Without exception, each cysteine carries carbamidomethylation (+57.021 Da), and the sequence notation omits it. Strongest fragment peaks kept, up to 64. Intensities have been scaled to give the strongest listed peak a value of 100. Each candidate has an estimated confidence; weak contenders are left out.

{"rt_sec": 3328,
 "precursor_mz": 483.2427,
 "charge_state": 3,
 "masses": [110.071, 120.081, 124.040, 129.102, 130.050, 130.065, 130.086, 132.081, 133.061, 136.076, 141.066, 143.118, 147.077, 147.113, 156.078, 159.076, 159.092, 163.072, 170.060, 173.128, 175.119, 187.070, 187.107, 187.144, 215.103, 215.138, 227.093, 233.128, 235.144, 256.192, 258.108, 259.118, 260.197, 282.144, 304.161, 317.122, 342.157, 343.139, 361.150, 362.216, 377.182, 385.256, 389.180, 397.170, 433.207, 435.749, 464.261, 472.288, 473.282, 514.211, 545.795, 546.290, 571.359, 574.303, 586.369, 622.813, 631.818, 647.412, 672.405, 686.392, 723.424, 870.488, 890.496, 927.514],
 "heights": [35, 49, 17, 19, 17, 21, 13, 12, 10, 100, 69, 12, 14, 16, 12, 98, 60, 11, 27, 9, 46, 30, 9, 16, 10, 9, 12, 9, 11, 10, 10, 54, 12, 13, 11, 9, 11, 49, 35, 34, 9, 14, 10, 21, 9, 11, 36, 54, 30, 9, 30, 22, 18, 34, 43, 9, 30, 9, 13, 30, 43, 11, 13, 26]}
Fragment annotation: 175.12 y1 +R; 473.28 y4 +NAI; 586.37 y5 +L; 723.42 y6 +H; 362.22 y6(2+); 870.49 y7 +F; 435.75 y7(2+); 927.51 y8 +G; 464.26 y8(2+); 545.80 y9(2+) +Y; 574.30 y10(2+) +G; 187.07 b2 +GE; 622.81 y11-17(2+); 159.08 a2; 342.16 int(GFH); 110.07 H immonium; 120.08 F immonium; 136.08 Y immonium
Proposed peptides: {"GENGYGFHLNAIR": 0.99}
Modified residues: none
Chemical formula: C64H94N20O19
Theoretical neutral mass: 1446.7004 Da
Precursor error: +4.0 ppm
Matched intensity: 43%
Bond coverage: 9 of 12
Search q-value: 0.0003

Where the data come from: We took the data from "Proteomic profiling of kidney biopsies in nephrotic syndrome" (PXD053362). The sample was obtained from Homo sapiens. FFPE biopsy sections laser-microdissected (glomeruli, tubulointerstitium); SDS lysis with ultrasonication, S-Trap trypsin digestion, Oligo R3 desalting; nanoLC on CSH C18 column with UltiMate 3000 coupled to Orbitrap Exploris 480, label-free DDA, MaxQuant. The sample: material: laser-microdissected kidney biopsy tissue (FFPE); clinical group: idiopathic nephrotic syndrome. The sample was digested using trypsin. These are HCD spectra acquired on Orbitrap Exploris 480.